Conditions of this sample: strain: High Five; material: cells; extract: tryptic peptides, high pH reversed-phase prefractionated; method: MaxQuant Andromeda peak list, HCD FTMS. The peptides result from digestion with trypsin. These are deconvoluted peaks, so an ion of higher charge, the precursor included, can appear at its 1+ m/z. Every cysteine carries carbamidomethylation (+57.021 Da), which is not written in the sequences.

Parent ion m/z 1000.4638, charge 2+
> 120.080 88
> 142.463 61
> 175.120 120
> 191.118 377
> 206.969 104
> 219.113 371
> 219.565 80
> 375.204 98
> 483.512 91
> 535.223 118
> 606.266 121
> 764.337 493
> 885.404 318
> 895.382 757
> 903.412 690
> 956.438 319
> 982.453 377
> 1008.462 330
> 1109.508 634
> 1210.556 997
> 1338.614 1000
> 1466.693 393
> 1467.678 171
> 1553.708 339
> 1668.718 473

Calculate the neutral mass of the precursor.
From (m/z − 1.00728) × 2 we get 1998.913 Da.

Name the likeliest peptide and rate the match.
* AFIDSGAQTTIMSAACAER (prob. 0.99)

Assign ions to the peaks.
1338.614: y12, 1210.556: y11, 895.382: y8, 1109.508: y10, 764.337: y7, 1668.718: y16, 1466.693: y14, 191.118: a2, 219.113: b2, 1553.708: y15, 1008.462: y9, 956.438: y18-17^2, 606.266: y5, 175.120: y1, 535.223: y4, 375.204: y3, 120.080: Imm-F